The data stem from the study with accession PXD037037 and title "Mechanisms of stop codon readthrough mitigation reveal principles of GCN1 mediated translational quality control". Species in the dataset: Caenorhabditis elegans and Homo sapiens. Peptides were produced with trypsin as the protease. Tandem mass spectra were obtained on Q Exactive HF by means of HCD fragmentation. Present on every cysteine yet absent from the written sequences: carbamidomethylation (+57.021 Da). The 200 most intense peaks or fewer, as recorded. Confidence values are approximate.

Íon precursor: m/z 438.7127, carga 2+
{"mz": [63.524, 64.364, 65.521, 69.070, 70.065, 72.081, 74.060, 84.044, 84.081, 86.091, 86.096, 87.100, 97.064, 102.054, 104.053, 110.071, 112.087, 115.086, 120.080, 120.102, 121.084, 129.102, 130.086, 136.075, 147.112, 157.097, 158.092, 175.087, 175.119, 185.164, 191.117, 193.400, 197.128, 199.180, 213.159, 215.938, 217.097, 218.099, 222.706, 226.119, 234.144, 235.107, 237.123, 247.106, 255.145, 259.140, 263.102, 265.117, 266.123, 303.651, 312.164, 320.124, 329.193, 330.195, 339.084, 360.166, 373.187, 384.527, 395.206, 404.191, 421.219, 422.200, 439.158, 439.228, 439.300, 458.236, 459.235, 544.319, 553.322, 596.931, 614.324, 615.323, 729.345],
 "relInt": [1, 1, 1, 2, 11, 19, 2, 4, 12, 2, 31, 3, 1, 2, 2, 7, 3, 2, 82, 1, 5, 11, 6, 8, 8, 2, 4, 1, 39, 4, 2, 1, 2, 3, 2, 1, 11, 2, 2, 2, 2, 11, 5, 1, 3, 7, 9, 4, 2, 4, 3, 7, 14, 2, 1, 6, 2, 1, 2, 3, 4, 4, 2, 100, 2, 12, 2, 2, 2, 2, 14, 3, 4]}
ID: FDGVEGPR, confident, 99%
Mods: none
Precursor error: -3.3 ppm
Matched intensity: 48%
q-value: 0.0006
Protein: La-related protein 1 (LARP1, Q6PKG0)
Observed mass: 875.411 Da
Order not shown by the fragments: G6-P7
Annotated peaks: 175.119 y1 +R, 329.193 y3 +GP, 458.236 y4 +E, 614.324 y6 +GV, 729.345 y7 +D, 263.102 b2 +FD, 320.124 b3 +G, 158.092 y1-NH3, 255.145 y2-NH3, 312.164 y3-NH3, 235.107 a2, 129.102 internal-GV-CO, 157.097 internal-GV, 70.065 immonium P, 72.081 immonium V, 84.044 immonium E-H2O, 102.054 immonium E, 112.087 immonium R-NH3, 120.080 immonium F, 121.084 immonium F M+1, 330.195 y3 M+1, 459.235 y4 M+1, 615.323 y6 M+1